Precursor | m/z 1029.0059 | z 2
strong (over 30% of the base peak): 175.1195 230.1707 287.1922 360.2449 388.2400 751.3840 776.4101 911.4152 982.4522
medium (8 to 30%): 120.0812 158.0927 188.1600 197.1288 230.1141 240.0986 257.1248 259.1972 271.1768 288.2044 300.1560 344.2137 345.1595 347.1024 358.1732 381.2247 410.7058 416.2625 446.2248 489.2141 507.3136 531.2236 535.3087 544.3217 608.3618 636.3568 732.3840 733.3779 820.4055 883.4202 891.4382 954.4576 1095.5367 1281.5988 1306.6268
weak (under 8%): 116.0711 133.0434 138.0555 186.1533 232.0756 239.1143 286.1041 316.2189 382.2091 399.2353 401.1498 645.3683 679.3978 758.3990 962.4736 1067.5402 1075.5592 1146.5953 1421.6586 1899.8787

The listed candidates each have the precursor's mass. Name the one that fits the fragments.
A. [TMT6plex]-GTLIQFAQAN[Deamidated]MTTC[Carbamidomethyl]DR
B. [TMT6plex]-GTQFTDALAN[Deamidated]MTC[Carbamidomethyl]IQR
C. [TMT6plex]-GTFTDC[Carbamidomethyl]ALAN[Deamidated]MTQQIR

Answer: C ([TMT6plex]-GTFTDC[Carbamidomethyl]ALAN[Deamidated]MTQQIR). Match counts for b and y ions: 3 for A, 4 for B and 21 for C.

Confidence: 0.99
Peak annotations:
y1: 175.1195
y2: 288.2044
y3: 416.2625
y4: 544.3217
y5: 645.3683
y6: 776.4101
y7: 891.4382
y8: 962.4736
y9: 1075.5592
y10: 1146.5953
y11: 1306.6268
y12: 1421.6586
b1: 287.1922
b2: 388.2400
b3: 535.3087
b4: 636.3568
b5: 751.3840
b6: 911.4152
b7: 982.4522
b8: 1095.5367
b10: 1281.5988
y1-NH3: 158.0927
y2-NH3: 271.1768
y3-NH3: 399.2353
y6-H2O: 758.3990
b5-H2O: 733.3779
a1: 259.1972
a2: 360.2449
a3: 507.3136
a4: 608.3618
a6: 883.4202
a7: 954.4576
a8: 1067.5402
int(TQ): 230.1141
int(C[Carbamidomethyl]A): 232.0756
int(QQ): 257.1248
int(LAN[Deamidated]): 300.1560
int(C[Carbamidomethyl]AL): 345.1595
int(DC[Carbamidomethyl]A): 347.1024
int(TQQ): 358.1732
int(MTQQ): 489.2141
imm. F: 120.0812
imm. C(cam): 133.0434
tag ion: 230.1707